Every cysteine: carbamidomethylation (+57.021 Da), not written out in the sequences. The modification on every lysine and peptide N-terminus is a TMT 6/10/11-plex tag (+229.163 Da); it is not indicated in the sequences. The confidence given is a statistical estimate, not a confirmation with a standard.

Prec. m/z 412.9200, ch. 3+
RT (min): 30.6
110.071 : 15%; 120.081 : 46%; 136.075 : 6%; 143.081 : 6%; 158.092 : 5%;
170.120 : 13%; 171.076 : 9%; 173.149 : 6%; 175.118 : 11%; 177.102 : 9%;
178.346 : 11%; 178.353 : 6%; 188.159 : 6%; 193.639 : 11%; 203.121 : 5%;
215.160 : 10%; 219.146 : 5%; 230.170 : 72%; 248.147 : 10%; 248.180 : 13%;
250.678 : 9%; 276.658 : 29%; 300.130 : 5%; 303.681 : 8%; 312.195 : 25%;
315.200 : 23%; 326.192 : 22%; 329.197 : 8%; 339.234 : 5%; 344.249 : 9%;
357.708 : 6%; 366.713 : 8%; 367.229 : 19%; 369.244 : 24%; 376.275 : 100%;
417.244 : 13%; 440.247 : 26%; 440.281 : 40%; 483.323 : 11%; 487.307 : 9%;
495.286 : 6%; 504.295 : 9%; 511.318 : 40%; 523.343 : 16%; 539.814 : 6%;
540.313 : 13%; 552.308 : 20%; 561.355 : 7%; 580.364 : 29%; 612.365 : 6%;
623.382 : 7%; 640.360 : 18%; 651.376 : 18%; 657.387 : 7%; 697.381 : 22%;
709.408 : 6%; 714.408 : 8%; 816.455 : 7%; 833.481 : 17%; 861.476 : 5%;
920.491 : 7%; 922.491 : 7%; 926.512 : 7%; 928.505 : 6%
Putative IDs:
- RAAEGFK: very strong, 99%
Mods: only the fixed ones
Elemental formula: C50[13C]8H95N13[15N]2O14
Monoisotopic mass: 1235.7392 Da
Mass error: -0.8 ppm
Share of listed intensity explained: 47%
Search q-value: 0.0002
Organism: Mus musculus
Observed mass: 1235.738 Da
Peak identities:
- imm(F), 120.081
- internal AA, 143.081
- b1++, 193.639
- intact tag, 230.170
- b4++, 329.197
- b5++, 357.708
- y1, 376.275
- b2-NH3, 440.281
- b3-NH3, 511.318
- y2, 523.343
- y3, 580.364
- b4-NH3, 640.360
- b4, 657.387
- b5-NH3, 697.381
- y4, 709.408
- b5, 714.408
- a6, 833.481
- b6, 861.476

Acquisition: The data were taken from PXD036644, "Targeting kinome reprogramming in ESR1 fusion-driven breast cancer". Species in the dataset: Homo sapiens and Mus musculus. The sample: material: patient-derived xenograft tumor; clinical group: ER-positive breast cancer; fraction: 04. Proteolysis: trypsin. Run on LTQ Orbitrap, fragmented with HCD.